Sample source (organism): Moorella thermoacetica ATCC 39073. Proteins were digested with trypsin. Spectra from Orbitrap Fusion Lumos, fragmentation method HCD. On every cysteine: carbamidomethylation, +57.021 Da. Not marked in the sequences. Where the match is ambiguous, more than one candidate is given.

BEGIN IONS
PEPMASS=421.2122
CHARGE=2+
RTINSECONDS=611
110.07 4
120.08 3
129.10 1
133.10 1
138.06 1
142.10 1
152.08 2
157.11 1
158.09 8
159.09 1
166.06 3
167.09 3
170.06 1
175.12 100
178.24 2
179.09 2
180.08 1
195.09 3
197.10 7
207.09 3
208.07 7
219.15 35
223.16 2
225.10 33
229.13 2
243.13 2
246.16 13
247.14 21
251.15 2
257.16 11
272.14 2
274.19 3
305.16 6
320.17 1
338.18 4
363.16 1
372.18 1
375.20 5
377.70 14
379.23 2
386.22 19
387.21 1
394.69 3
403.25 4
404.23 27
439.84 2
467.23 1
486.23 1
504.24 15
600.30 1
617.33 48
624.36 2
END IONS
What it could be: {"SHLEEAR": "99%"}
Molecular formula: C34H56N12O13
Calculated monoisotopic mass: 840.4090 Da
Precursor mass error: +1.0 ppm
Explained intensity: 61%
Bond coverage: 6 of 6
Stretches of unproven order: none
Assignments:
ion	m/z
y1	175.12
y5	617.33
b2	225.10
y4	504.24
y6^2	377.70
y2	246.16
y1-NH3	158.09
a2	197.10
y3	375.20
b3	338.18
immonium H	110.07
b2-H2O	207.09
HL-CO internal	223.16
HL internal	251.15
LE internal	243.13
y2-NH3	229.13
y5-NH3	600.30
y1-H2O	157.11
y4-H2O	486.23
b3-H2O	320.17
LEE internal	372.18
b4	467.23